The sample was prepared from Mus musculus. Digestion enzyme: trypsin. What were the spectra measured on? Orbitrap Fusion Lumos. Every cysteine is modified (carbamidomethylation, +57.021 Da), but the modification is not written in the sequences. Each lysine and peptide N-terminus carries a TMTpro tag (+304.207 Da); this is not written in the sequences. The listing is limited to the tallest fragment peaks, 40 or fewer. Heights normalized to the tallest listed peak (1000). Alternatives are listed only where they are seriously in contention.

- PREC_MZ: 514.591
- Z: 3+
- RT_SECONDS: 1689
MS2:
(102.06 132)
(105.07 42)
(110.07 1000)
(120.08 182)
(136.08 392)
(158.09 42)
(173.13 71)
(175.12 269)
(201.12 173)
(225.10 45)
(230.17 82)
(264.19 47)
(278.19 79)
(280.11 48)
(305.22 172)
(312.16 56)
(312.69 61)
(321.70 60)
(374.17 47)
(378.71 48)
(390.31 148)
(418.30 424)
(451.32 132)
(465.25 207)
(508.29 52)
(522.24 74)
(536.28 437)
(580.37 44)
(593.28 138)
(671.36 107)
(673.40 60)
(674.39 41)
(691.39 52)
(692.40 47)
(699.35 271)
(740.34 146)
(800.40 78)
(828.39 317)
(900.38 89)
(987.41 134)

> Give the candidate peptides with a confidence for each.
IHSCFAMTDR (confidence 0.99)

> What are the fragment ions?
175.12 y1, 522.24 y4, 593.28 y5, 740.34 y6, 900.38 y7, 987.41 y8, 418.30 b1, 278.19 b2²⁺, 321.70 b3²⁺, 158.09 y1-NH3, 374.17 y3-NH3, 312.69 b3-H2O²⁺, 390.31 a1, 225.10 int(HS), 110.07 H immonium, 120.08 F immonium, 305.22 tag ion

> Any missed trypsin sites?
Count: 0.

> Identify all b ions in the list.
b1, b2 and b3.

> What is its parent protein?
Acyl-Coenzyme A dehydrogenase family, member 12 (Acad12, D3Z7X0), residues 279 to 288.

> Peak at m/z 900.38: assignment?
Peak at m/z 900.38, assigned y7: the last 7 residues (CFAMTDR), charge 1+.